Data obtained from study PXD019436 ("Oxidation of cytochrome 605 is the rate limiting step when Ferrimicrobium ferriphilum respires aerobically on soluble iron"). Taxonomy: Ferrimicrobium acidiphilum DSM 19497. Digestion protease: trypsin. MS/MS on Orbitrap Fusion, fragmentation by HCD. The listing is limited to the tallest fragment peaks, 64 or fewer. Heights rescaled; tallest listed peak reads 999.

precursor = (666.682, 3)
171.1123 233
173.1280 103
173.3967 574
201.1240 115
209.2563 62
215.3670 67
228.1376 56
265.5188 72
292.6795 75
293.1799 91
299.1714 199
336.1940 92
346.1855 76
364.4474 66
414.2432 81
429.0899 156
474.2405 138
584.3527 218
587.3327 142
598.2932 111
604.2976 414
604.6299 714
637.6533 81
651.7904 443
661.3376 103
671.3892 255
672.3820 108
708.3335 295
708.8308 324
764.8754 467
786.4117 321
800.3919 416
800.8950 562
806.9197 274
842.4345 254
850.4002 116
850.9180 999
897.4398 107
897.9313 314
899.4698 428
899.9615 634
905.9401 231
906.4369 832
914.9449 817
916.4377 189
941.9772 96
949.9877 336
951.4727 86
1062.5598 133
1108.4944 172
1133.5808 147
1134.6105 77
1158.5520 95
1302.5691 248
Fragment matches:
m/z 584.3527: y5
m/z 292.6795: y5++
m/z 671.3892: y6 +S
m/z 336.1940: y6++
m/z 786.4117: y7 +D
m/z 1062.5598: y9 +YL
m/z 1133.5808: y10 +A
m/z 806.9197: y14++
m/z 842.4345: y15++ +A
m/z 899.4698: y16++ +N
m/z 949.9877: y17++ +T
m/z 201.1240: b2 +VT
m/z 173.1280: a2
Peptide candidates:
1) VTNASYTKAYLDSPQAIR - very high
Mods: none; Elemental formula: C88H140N24O29; Theoretical neutral mass: 1997.0218 Da; Matched intensity: 20%; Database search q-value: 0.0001; Organism: Ferrimicrobium acidiphilum; Neutral mass: 1997.024 Da